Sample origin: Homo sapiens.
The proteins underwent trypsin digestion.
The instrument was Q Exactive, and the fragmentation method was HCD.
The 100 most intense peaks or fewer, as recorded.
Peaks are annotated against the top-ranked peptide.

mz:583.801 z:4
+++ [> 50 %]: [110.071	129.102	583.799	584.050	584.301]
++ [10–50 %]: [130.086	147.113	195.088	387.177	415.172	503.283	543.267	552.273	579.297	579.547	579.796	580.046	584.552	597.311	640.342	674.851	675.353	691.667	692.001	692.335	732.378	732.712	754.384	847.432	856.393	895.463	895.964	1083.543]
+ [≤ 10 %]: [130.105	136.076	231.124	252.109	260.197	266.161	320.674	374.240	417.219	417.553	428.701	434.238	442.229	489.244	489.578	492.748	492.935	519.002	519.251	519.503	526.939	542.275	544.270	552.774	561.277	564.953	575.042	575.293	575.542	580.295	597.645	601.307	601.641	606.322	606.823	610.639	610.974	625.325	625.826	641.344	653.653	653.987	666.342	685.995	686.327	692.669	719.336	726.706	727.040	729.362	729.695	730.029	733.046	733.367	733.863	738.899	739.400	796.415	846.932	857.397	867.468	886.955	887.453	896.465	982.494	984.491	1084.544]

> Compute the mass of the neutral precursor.
Evaluating 4 × (m/z − 1.00728) gives 2331.175 Da.

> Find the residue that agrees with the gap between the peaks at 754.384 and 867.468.
gap=113.084; residue=leucine or isoleucine (L/I); residue mass=113.084

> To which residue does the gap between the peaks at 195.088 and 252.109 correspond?
A difference of 57.021 is observed; it matches glycine (G), residue mass 57.021.

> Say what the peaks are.
147.113 -> y1 +K, 260.197 -> y2 +L, 374.240 -> y3 +N, 503.283 -> y4 +E, 640.342 -> y5 +H, 320.674 -> y5^2, 754.384 -> y6 +N, 867.468 -> y7 +L, 434.238 -> y7^2, 982.494 -> y8 +D, 1083.543 -> y9 +T, 542.275 -> y9^2, 606.322 -> y10^2 +K, 674.851 -> y11^2 +H, 738.899 -> y12^2 +K, 492.935 -> y12^3, 796.415 -> y13^2 +D, 895.463 -> y15^2 +PT, 597.311 -> y15^3, 732.378 -> y19^3, 195.088 -> b2 +HG, 252.109 -> b3 +G, 415.172 -> b4 +Y, 543.267 -> b5 +K, 856.393 -> b8 +PTD, 428.701 -> b8^2, 984.491 -> b9 +K, 492.748 -> b9^2, 561.277 -> b10^2 +H, 625.325 -> b11^2 +K, 417.219 -> b11^3, 733.367 -> b13^2 +TD, 489.244 -> b13^3, 526.939 -> b14^3 +L, 846.932 -> b15^2 +N, 564.953 -> b15^3, 610.639 -> b16^3 +H, 653.653 -> b17^3 +E, 691.667 -> b18^3 +N, 729.362 -> b19^3 +L, 129.102 -> y1-18, 130.086 -> y1-17, 666.342 -> y11-17^2, 886.955 -> y15-17^2, 552.273 -> b10-18^2, 387.177 -> a4, 579.297 -> parent-18^4, 579.547 -> parent-17^4, 583.799 -> parent^4, 266.161 -> int. KH, 442.229 -> int. KPTD, 110.071 -> imm(H), 136.076 -> imm(Y), 130.105 -> y1-18 13C, 417.553 -> b11^3 13C, 489.578 -> b13^3 13C, 544.270 -> b5 13C, 552.774 -> b10-18^2 13C, 579.796 -> parent-17^4 13C, 580.046 -> parent-17^4 13C2, 580.295 -> parent-17^4 13C3, 584.050 -> parent^4 13C, 584.301 -> parent^4 13C2, 584.552 -> parent^4 13C3, 597.645 -> y15^3 13C, 606.823 -> y10^2 13C, 610.974 -> b16^3 13C, 625.826 -> b11^2 13C, 641.344 -> y5 13C, 653.987 -> b17^3 13C, 675.353 -> y11^2 13C, 692.001 -> b18^3 13C, 692.335 -> b18^3 13C2, 692.669 -> b18^3 13C3, 729.695 -> b19^3 13C, 730.029 -> b19^3 13C2, 732.712 -> y19^3 13C, 733.046 -> y19^3 13C2, 733.863 -> b13^2 13C, 739.400 -> y12^2 13C, 847.432 -> b15^2 13C, 857.397 -> b8 13C, 887.453 -> y15-17^2 13C, 895.964 -> y15^2 13C, 896.465 -> y15^2 13C2, 1084.544 -> y9 13C

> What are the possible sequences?
HGGYKPTDKHKTDLNHENLK - secure

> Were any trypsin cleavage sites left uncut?
2 in total, after K9 and K11.

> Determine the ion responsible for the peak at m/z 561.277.
At m/z 561.277 the ion is b10^2, which denotes the first 10 residues (HGGYKPTDKH), charge 2+.

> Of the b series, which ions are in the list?
b2, b3, b4, b5, b8, b9, b10, b11, b13, b14, b15, b16, b17, b18 and b19.

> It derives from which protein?
Creatine kinase M-type (CKM, P06732), residues 97 to 116.